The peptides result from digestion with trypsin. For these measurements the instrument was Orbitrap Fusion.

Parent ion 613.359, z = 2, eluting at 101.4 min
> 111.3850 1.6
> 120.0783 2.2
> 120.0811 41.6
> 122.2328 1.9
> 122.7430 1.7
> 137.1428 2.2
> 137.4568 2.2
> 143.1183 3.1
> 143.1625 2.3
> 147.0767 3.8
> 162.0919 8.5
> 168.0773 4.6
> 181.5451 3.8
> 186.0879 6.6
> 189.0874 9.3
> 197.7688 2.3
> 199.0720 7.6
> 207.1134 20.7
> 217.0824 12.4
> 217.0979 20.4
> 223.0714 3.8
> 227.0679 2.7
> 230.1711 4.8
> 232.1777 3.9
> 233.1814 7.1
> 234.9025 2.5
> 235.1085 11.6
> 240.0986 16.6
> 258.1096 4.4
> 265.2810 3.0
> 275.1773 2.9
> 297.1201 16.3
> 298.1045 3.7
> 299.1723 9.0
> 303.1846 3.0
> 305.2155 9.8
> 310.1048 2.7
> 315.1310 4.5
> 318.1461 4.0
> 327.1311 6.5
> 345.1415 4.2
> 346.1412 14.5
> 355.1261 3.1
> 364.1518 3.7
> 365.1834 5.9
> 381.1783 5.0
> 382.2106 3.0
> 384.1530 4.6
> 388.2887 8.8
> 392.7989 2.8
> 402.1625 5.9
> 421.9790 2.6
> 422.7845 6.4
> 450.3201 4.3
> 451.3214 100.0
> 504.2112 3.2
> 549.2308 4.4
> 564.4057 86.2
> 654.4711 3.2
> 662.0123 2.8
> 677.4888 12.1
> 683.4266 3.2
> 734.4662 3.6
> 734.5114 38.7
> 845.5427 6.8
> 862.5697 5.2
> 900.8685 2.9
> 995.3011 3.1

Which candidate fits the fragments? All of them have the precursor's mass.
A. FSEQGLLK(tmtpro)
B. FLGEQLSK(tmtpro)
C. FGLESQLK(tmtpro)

Best fit: A

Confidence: 99%
Ion assignments:
m/z 120.08: immonium F
m/z 186.09: int(QG)
m/z 189.09: int(SE-CO)
m/z 199.07: int(SE-H2O)
m/z 207.11: a2+
m/z 217.08: int(SE)
m/z 217.10: b2-H2O+
m/z 235.11: b2+
m/z 240.10: int(EQ-H2O)
m/z 258.11: int(EQ)
m/z 297.12: int(EQG-H2O)
m/z 299.17: int(QGL)
m/z 305.22: tag ion
m/z 315.13: int(EQG)
m/z 327.13: int(SEQ-H2O)
m/z 345.14: int(SEQ)
m/z 346.14: b3-H2O+
m/z 364.15: b3+
m/z 402.16: int(SEQG)
m/z 451.32: y1+
m/z 549.23: b5+
m/z 564.41: y2+
m/z 677.49: y3+
m/z 734.51: y4+
m/z 845.54: y5-NH3+
m/z 862.57: y5+